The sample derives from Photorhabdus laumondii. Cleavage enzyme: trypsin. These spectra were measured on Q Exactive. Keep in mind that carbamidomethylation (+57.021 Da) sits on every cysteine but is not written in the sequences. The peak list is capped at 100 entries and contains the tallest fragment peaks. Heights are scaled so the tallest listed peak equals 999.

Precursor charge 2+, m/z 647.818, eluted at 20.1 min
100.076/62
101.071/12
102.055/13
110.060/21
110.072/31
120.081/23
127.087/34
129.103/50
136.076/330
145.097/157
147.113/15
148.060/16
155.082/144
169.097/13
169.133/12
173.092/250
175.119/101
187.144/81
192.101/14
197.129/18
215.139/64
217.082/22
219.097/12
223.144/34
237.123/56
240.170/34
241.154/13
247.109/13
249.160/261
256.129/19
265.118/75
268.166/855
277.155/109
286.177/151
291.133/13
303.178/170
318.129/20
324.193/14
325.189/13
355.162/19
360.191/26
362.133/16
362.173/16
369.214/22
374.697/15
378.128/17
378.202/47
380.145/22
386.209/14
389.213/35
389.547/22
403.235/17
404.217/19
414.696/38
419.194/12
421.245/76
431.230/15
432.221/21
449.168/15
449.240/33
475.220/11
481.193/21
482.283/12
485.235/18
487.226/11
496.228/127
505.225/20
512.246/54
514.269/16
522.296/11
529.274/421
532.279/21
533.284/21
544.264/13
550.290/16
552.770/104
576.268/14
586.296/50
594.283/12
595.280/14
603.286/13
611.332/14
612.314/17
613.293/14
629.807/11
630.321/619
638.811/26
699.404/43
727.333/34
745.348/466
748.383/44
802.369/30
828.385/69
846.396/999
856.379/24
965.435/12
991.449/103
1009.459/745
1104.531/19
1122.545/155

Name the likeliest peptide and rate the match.
#1 ATLYTDTPEQR: 99%

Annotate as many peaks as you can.
y7 (846.396) | b3-H2O (268.166) | y8 (1009.459) | y5 (630.321) | y6 (745.348) | y4 (529.274) | imm Y (136.076) | LY-CO internal (249.160) | b2 (173.092) | y2 (303.178) | a2 (145.097) | y9 (1122.545) | b3 (286.177) | b2-H2O (155.082) | y8-H2O²⁺ (496.228) | LY internal (277.155) | y9-H2O²⁺ (552.770) | y8-H2O (991.449) | y1 (175.119) | TL-CO internal (187.144) | a4 (421.245) | YT internal (265.118) | y7-H2O (828.385) | TL internal (215.139) | YT-CO internal (237.123) | y4-NH3 (512.246) | TLY internal (378.202) | y7-H2O²⁺ (414.696) | y6-H2O (727.333) | b4 (449.240) | TLY-H2O internal (360.191) | p-H2O²⁺ (638.811) | TD internal (217.082) | YTD internal (380.145) | YTDT internal (481.193) | y3 (432.221) | b5-H2O (532.279) | TDT internal (318.129) | y9-H2O (1104.531) | PEQ internal (355.162) | TL-H2O internal (197.129) | YTD-H2O internal (362.133) | b5 (550.290) | b4-H2O (431.230) | y5-NH3 (613.293) | YT-H2O internal (247.109) | imm E (102.055) | imm Q (101.071) | a5 (522.296)

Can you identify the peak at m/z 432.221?
At m/z 432.221 the ion is y3, which denotes the last 3 residues (EQR), charge 1+.

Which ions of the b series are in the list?
b2, b3, b4 and b5.

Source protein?
Uncharacterized protein (GPY51_04280, A0A6L9JJL7), residues 204 to 214.